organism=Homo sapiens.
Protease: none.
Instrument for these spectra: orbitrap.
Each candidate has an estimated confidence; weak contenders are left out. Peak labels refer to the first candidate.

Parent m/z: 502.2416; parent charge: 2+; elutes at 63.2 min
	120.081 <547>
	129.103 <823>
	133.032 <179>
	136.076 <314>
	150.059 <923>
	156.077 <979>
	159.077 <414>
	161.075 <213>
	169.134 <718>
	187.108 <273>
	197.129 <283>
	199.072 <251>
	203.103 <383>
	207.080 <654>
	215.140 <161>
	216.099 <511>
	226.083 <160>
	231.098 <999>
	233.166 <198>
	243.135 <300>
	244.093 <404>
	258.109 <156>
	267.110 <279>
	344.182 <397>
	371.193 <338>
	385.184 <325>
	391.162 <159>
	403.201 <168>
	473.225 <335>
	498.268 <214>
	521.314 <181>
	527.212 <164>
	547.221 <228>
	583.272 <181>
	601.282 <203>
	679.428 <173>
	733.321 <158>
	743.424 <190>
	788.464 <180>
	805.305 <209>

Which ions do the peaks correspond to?
| m/z | ion |
|---|---|
| 231.098 | b2 |
| 150.059 | y1 |
| 207.080 | y2 |
| 344.182 | b3 |
| 203.103 | a2 |
| 371.193 | internal LEQ |
| 473.225 | b4 |
| 601.282 | b5 |
| 583.272 | b5-H2O |
| 403.201 | y4 |

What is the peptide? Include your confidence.
TELEQPVGM, probability 0.99

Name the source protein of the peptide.
Protein SON (SON, P18583), residues 511 to 519.

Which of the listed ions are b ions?
b2, b3, b4 and b5.